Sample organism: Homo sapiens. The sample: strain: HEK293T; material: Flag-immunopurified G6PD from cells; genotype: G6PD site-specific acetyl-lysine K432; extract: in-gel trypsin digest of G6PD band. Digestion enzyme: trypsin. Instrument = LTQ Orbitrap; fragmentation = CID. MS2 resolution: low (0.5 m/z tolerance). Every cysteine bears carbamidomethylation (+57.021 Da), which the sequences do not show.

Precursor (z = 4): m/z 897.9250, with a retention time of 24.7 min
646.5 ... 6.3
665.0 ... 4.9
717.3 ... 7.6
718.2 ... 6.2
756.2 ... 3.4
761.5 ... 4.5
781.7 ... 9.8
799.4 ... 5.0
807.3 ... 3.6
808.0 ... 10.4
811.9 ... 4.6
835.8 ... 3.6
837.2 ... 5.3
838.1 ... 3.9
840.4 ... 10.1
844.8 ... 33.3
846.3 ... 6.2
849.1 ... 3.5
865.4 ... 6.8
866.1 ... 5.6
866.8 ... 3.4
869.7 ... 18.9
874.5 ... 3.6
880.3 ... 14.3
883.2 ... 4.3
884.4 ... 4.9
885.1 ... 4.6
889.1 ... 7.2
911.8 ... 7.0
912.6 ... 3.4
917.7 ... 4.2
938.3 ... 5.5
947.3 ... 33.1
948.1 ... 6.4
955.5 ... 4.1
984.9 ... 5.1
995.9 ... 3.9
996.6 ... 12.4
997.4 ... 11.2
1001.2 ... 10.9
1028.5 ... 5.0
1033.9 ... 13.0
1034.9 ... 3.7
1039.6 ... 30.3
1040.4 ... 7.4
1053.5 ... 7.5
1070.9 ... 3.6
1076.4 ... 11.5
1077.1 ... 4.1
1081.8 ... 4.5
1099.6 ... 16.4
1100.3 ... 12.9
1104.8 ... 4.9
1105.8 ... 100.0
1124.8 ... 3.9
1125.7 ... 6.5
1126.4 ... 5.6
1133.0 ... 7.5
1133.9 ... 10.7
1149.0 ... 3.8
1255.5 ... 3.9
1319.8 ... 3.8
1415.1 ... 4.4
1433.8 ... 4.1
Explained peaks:
m/z 761.5: y6
m/z 781.7: y14^2+
m/z 947.3: y17^2+
m/z 996.6: y18^2+
m/z 1133.0: y20^2+
m/z 880.3: y23^3+
m/z 1001.2: y26^3+
m/z 1039.6: y27^3+
m/z 884.4: b15^2+
Top hit: DVMQNHLLQ[Deamidated]MLCLVAMEKPASTNSDDVRDEK [45%]; alternatively DVMQN[Deamidated]HLLQMLCLVAMEKPASTNSDDVRDEK [20%]; alternatively DVMQ[Deamidated]NHLLQMLCLVAMEKPASTNSDDVRDEK [15%]; alternatively DVMQNHLLQMLCLVAMEKPASTN[Deamidated]SDDVRDEK [5%]
The site of the modification is ambiguous.
Source protein: Glucose-6-phosphate 1-dehydrogenase (G6PD, P11413); Residues: 258-288; Precursor neutral mass: 3587.671 Da